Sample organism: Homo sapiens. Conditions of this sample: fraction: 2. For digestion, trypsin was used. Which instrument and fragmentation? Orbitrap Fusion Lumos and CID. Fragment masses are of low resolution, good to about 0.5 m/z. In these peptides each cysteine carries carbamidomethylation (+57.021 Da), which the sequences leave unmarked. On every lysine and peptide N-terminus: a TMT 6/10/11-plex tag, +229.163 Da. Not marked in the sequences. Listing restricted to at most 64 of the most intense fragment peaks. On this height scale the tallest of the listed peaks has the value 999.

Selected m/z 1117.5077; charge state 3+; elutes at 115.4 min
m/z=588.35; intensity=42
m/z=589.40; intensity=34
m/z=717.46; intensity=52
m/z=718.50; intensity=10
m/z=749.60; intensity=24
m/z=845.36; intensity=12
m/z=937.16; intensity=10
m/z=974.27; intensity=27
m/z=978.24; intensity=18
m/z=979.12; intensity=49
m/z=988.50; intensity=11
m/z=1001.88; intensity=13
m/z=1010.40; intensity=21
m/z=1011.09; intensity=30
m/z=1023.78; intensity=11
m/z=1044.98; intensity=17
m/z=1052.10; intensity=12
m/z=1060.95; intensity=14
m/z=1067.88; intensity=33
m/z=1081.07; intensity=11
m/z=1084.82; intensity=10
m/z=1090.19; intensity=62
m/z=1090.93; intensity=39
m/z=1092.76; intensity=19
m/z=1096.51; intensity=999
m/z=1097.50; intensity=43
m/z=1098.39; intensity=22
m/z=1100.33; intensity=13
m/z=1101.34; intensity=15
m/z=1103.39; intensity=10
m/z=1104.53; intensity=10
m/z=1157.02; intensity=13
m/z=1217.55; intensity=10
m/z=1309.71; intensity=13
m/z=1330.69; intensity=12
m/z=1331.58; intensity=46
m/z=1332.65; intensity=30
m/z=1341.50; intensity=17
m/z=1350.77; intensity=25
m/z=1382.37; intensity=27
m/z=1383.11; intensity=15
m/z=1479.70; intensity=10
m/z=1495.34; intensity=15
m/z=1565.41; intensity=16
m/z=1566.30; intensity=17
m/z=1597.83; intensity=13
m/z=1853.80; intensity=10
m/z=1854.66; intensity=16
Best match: DQDEQEELDFLFDEEM[Oxidation]EQMDGRK - 55% / DQDEQEELDFLFDEEMEQM[Oxidation]DGRK - 45%
Positional isomers that this scan does not fully resolve.
Protein match: La-related protein 1 (LARP1, Q6PKG0)
Position in protein: 598-620
Protein's organism: Homo sapiens
Explained peaks (best match): 588.35: b3; 717.46: b4; 718.50: b4 M+1; 749.60: y10^2+; 974.27: b6; 1010.40: y14^2+; 1067.88: y15^2+; 1331.58: b9; 1332.65: b9 M+1; 1350.77: y9-H2O; 1382.37: y20^2+